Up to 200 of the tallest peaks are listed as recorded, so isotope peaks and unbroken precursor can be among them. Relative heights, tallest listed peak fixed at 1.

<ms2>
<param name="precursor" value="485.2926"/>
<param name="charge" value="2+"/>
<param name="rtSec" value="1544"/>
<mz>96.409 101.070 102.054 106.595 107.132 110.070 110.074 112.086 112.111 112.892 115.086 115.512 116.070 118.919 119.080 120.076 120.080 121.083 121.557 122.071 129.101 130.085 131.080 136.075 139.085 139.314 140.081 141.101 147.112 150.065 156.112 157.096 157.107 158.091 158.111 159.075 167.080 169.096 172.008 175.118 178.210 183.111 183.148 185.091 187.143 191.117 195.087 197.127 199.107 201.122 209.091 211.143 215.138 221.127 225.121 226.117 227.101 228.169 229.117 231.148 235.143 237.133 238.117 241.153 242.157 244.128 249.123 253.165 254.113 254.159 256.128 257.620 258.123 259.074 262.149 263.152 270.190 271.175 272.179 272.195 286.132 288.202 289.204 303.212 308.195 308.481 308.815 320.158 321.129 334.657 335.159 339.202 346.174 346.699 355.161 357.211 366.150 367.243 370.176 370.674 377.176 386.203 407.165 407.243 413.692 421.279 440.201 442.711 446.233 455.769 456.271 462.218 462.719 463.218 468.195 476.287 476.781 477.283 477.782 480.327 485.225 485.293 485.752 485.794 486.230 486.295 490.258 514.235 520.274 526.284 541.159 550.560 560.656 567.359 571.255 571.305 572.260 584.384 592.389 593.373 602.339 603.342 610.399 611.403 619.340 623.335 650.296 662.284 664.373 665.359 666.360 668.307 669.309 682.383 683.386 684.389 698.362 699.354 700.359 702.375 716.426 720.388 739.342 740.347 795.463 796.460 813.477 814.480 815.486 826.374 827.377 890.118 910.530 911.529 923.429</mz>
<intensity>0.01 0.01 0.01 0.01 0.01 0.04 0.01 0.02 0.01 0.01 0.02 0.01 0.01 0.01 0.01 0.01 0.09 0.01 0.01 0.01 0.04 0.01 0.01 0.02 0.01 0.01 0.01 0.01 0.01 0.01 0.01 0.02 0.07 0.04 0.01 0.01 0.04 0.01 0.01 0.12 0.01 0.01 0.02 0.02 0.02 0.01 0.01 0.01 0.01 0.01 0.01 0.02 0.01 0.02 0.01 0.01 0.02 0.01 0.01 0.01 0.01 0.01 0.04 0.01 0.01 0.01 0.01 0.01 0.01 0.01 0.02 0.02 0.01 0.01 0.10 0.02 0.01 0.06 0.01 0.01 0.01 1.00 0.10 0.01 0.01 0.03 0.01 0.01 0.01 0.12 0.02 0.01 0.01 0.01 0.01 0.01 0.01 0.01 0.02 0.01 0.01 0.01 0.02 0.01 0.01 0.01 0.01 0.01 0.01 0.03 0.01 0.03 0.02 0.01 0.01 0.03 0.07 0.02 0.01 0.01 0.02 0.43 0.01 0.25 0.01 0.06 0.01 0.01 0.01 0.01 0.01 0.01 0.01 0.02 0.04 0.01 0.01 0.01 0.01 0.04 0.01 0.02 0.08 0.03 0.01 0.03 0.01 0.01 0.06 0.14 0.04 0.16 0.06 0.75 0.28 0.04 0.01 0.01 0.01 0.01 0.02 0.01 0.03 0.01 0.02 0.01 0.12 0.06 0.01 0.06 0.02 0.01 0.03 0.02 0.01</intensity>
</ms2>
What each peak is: 175.12 = y1, 288.20 = y2, 490.26 = y4, 603.34 = y5, 716.43 = y6, 813.48 = y7, 407.24 = y7 2+, 254.16 = b2, 367.24 = b3, 480.33 = b4, 567.36 = b5, 682.38 = b6, 795.46 = b7, 157.11 = y1-H2O, 158.09 = y1-NH3, 270.19 = y2-H2O, 271.18 = y2-NH3, 386.20 = y3-NH3, 237.13 = b2-NH3, 664.37 = b6-H2O, 665.36 = b6-NH3, 476.29 = prec-H2O 2+, 476.78 = prec-NH3 2+, 485.29 = prec 2+, 183.11 = internal LS-H2O, 183.15 = internal PL-CO, 201.12 = internal LS, 211.14 = internal PL, 229.12 = internal DL, 526.28 = internal PLLSD, 112.09 = imm R-NH3, 158.11 = y1-H2O isotope, 272.18 = y2-NH3 isotope, 289.20 = y2 isotope, 477.28 = prec-NH3 2+ isotope, 477.78 = prec-NH3 2+ 2nd isotope, 485.79 = prec 2+ isotope, 486.30 = prec 2+ 2nd isotope, 666.36 = b6-NH3 isotope, 683.39 = b6 isotope, 684.39 = b6 2nd isotope, 796.46 = b7 isotope, 814.48 = y7 isotope, 815.49 = y7 2nd isotope
Match: RPLLSDLR
P(correct): 0.99
Mods: none | Molecular formula: C42H76N14O12 | Matched intensity: 65% | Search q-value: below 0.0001 | Protein's organism: Flavobacterium johnsoniae | Observed mass: 968.571 Da | Stretches of unproven order: none

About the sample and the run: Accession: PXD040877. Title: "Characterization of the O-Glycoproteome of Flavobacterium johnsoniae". Biological source: Flavobacterium johnsoniae UW101. Sample details: strain: UW101; material: soluble fraction; extract: SDS-PAGE gel bands, trypsin digest. Protease for the digest: trypsin. What were the spectra measured on? Orbitrap Fusion Lumos.